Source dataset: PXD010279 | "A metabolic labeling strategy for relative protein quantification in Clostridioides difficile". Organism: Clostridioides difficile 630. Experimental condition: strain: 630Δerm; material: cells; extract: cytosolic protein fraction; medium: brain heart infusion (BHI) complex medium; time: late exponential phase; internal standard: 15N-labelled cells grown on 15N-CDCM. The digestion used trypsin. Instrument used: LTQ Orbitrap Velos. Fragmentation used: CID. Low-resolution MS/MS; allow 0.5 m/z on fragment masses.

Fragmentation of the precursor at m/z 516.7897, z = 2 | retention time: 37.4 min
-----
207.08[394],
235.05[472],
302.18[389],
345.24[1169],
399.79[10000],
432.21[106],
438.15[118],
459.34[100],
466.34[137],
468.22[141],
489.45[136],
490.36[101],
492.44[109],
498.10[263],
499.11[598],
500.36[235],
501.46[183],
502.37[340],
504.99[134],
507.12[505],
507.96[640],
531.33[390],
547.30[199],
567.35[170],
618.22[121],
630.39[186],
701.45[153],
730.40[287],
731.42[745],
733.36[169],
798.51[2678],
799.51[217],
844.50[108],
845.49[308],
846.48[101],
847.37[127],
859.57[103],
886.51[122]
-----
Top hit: AYPAVGEVVK 99%
Modifications: none
Chemical formula: C48H77N11O14
Organism: Clostridioides difficile
Precursor neutral mass: 1031.565 Da
Fragment annotation: y3 345.24, y8 798.51, y8++ 399.79, b2 235.05, b5 502.37, b9 886.51, a2 207.08, parent-H2O++ 507.96, y8 isotope 799.51